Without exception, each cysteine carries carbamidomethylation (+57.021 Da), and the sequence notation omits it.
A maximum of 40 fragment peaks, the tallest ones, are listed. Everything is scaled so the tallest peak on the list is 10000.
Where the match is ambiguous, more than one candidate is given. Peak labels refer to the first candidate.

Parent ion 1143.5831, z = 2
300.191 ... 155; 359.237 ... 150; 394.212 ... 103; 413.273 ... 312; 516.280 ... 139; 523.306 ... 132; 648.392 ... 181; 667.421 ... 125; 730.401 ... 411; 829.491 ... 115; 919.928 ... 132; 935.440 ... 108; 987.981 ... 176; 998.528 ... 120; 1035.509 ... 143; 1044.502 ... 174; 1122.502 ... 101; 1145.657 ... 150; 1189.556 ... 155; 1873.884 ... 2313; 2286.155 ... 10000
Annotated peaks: y3 at 359.237; y6 at 730.401; y16 at 1873.884; y17^2 at 987.981; y18^2 at 1044.502; b4 at 413.273; b8 at 829.491; y18-18^2 at 1035.509; precursor at 2286.155
ID: VVLTPGVYNSAYYEHAYLAR
Assignment confidence: 0.90
Formula: C107H156N26O30 | Precursor error: +1.6 ppm | Share of listed intensity explained: 90% | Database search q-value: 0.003 | Precursor neutral mass: 2285.152 Da

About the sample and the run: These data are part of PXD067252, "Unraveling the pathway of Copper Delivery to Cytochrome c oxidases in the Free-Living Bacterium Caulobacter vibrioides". Derived from Caulobacter vibrioides NA1000. Sample details: strain: NA1000; material: whole cells. The digesting enzyme was trypsin. Acquisition instrument: timsTOF Pro.